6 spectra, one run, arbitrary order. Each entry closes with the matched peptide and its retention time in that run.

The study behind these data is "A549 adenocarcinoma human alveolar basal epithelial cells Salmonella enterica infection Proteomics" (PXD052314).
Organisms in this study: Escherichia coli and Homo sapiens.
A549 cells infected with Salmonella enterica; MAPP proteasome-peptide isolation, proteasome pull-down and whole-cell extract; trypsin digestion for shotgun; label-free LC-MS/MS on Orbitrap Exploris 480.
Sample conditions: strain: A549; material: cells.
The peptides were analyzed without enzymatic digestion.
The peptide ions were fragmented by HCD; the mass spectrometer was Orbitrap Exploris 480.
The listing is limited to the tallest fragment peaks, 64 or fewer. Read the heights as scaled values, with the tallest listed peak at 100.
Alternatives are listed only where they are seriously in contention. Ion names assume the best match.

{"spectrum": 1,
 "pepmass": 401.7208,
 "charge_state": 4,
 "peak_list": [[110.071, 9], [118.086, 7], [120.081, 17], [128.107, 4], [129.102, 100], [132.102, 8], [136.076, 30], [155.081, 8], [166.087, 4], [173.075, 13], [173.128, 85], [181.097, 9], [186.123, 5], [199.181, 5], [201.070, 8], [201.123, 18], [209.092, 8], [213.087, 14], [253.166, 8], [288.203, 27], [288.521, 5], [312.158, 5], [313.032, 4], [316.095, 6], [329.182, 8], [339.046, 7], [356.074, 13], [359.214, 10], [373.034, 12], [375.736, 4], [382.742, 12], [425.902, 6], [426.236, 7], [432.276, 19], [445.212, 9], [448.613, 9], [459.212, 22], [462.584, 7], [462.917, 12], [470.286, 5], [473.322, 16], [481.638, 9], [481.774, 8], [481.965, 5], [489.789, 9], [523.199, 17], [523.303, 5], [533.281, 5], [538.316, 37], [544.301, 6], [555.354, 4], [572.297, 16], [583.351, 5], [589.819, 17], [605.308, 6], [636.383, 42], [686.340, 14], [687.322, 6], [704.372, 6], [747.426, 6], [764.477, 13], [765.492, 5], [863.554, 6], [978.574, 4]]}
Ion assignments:
132.10: y1
288.20: y2
473.32: y4
636.38: y5
764.48: y6
382.74: y6++
863.55: y7
432.28: y7++
288.52: y7+++
978.57: y8
489.79: y8++
538.32: y9++
359.21: y9+++
589.82: y10++
425.90: y11+++
201.12: b2
329.18: b3
426.24: b4
312.16: b3-NH3
173.13: a2
173.08: int. PC-CO
186.12: int. GK
201.07: int. PC
213.09: int. PD
316.10: int. CPD
136.08: imm(Y)
Top candidate: SIQPCPDVKYGKRI
Confidence: almost certain
Eluted at 36.0 min

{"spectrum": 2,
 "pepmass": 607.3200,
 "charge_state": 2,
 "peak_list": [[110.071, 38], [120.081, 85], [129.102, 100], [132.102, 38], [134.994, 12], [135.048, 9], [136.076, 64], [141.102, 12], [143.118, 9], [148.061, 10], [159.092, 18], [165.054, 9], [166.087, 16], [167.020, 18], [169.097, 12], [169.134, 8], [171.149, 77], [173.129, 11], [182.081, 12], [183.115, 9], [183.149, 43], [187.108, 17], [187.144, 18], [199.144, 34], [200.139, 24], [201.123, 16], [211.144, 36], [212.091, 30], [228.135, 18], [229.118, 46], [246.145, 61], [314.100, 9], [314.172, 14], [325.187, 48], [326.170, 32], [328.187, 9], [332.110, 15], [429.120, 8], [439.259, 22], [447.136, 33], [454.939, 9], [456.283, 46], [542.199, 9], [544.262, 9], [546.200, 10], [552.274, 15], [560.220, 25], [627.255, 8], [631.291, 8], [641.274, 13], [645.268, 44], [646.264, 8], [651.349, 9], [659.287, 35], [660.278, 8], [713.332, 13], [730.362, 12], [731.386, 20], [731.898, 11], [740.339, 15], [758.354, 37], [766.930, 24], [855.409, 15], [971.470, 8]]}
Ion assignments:
132.10: y1
246.15: y2
456.28: y4
199.14: b2
314.17: b3
645.27: b6
758.35: b7
855.41: b8
228.14: y2-H2O
229.12: y2-NH3
439.26: y4-NH3
740.34: b7-H2O
171.15: a2
730.36: a7
314.10: int. DSE-H2O
325.19: int. PLN
326.17: int. DLP
332.11: int. DSE
447.14: int. DSED
Top candidate: VVDSEDLPLNI
Confidence: highly likely
Close rivals: VVDSEDIPLNL [less likely]
Leucine and isoleucine cannot be told apart here.
Eluted at 72.6 min

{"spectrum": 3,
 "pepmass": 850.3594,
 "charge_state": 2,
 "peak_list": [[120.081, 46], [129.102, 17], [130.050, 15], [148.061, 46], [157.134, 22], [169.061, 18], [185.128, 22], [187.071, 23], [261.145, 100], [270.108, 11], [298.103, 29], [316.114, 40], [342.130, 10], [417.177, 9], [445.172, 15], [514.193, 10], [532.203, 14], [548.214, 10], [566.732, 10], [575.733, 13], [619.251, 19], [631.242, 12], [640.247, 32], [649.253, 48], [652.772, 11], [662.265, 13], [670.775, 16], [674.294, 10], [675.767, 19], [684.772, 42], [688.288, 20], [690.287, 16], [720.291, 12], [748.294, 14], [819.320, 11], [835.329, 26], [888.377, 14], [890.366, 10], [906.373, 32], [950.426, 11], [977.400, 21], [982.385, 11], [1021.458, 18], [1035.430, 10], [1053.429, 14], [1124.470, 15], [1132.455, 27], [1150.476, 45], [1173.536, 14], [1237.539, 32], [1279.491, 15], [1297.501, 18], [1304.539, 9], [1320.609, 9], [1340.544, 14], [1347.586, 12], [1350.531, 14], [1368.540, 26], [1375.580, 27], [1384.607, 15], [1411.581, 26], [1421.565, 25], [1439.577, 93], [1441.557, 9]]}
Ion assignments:
148.06: y1
261.15: y2
950.43: y8
1021.46: y9
1237.54: y11
1384.61: y12
187.07: b2
316.11: b3
1035.43: b9
1150.48: b10
575.73: b10++
1297.50: b11
649.25: b11++
1368.54: b12
684.77: b12++
1439.58: b13
720.29: b13++
130.05: y1-H2O
1173.54: y11-CH4SO
1320.61: y12-CH4SO
169.06: b2-H2O
298.10: b3-H2O
445.17: b4-H2O
532.20: b5-H2O
1132.46: b10-H2O
566.73: b10-H2O++
1279.49: b11-H2O
640.25: b11-H2O++
1304.54: b12-CH4SO
1350.53: b12-H2O
675.77: b12-H2O++
1375.58: b13-CH4SO
1421.57: b13-H2O
1340.54: a12
1411.58: a13
157.13: int. AL-CO
185.13: int. AL
548.21: int. REDM[+15.9949]
120.08: imm(F)
Top candidate: EGEFSEAREDM[+15.9949]AALE
Confidence: almost certain
Eluted at 41.2 min

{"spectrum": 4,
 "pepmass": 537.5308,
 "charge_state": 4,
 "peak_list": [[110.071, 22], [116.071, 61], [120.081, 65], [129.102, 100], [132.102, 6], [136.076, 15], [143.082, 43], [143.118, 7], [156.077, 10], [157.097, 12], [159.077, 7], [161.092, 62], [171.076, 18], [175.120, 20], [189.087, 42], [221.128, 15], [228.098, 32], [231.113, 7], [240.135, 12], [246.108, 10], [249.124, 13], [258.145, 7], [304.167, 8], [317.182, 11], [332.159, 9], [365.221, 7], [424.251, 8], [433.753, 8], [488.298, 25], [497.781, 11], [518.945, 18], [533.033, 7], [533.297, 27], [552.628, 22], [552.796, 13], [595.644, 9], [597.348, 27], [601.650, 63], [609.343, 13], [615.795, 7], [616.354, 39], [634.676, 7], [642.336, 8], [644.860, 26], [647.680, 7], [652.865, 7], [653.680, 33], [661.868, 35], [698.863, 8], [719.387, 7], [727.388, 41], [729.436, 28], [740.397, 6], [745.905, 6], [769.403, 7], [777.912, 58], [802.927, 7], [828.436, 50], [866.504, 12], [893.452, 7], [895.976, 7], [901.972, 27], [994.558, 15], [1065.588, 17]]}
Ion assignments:
175.12: y1
488.30: y5
616.35: y6
729.44: y7
365.22: y7++
866.50: y8
433.75: y8++
994.56: y10
497.78: y10++
1065.59: y11
533.30: y11++
597.35: y12++
661.87: y13++
727.39: y14++
777.91: y15++
518.95: y15+++
828.44: y16++
552.63: y16+++
901.97: y17++
601.65: y17+++
634.68: y18+++
653.68: y19+++
189.09: b2
246.11: b3
652.87: y13-H2O++
769.40: y15-NH3++
893.45: y17-NH3++
171.08: b2-H2O
228.10: b3-H2O
161.09: a2
533.03: precursor-H2O++++
129.10: int. GV-CO
157.10: int. GV
159.08: int. TG
221.13: int. FT-CO
231.11: int. FT-H2O
240.14: int. EK-H2O
249.12: int. FT
258.15: int. EK
304.17: int. GVF
110.07: imm(H)
120.08: imm(F)
Top candidate: STGVFTTMEKAGAHLQGGAKR
Confidence: almost certain
Eluted at 42.3 min

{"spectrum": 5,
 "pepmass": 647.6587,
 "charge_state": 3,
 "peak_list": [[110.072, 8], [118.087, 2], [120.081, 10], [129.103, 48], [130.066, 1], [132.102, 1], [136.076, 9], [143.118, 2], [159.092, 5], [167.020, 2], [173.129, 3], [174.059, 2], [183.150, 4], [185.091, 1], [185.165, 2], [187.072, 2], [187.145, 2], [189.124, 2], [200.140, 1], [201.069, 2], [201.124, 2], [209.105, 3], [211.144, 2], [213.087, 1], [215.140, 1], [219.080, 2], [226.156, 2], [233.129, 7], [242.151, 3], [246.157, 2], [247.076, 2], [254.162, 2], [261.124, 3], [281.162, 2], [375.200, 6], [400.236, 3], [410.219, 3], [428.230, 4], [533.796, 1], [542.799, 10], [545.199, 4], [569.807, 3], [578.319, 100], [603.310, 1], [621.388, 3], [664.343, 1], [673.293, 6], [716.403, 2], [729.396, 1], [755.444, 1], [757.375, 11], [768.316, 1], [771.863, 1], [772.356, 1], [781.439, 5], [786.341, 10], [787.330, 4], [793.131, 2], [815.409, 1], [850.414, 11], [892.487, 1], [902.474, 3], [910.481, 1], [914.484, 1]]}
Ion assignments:
246.16: y2
375.20: y3
603.31: y5
902.47: y7
578.32: y9++
664.34: y11++
757.38: y13++
850.41: y14++
242.15: b2
428.23: b3
786.34: b7
569.81: y9-NH3++
410.22: b3-H2O
400.24: a3
185.09: int. DP-CO
187.07: int. GE
213.09: int. DP
254.16: int. PR
781.44: int. PRWIVE
159.09: imm(W)
Top candidate: [+42.0106]-AKWGEGDPRWIVEERA
Confidence: almost certain
Eluted at 59.9 min

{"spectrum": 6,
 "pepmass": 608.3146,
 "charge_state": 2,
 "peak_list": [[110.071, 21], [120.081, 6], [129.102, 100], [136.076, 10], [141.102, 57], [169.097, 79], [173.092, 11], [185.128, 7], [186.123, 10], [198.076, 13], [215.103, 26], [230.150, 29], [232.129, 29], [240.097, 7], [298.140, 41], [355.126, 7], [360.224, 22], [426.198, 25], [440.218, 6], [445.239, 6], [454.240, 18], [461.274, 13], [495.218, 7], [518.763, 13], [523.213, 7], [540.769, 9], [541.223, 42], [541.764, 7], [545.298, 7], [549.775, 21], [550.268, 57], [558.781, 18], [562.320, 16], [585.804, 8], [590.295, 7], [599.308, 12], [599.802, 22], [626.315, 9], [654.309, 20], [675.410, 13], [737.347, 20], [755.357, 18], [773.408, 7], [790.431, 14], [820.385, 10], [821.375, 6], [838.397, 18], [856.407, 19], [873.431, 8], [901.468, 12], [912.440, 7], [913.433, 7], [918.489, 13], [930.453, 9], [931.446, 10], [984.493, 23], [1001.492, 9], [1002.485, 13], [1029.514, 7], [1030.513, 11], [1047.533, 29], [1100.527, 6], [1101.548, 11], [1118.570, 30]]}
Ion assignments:
232.13: y2
360.22: y3
461.27: y4
562.32: y5
675.41: y6
790.43: y7
918.49: y8
1047.53: y9
1118.57: y10
169.10: b2
298.14: b3
426.20: b4
541.22: b5
654.31: b6
755.36: b7
856.41: b8
984.49: b9
549.78: b10++
215.10: y2-NH3
545.30: y5-NH3
773.41: y7-NH3
901.47: y8-NH3
1029.51: y9-H2O
1030.51: y9-NH3
1101.55: y10-NH3
523.21: b5-H2O
737.35: b7-H2O
838.40: b8-H2O
540.77: b10-H2O++
141.10: a2
626.32: a6
599.31: precursor-H2O++
599.80: precursor-NH3++
230.15: int. TK
445.24: int. TTKN
Top candidate: PAEQDLTTKNV
Confidence: almost certain
Eluted at 28.7 min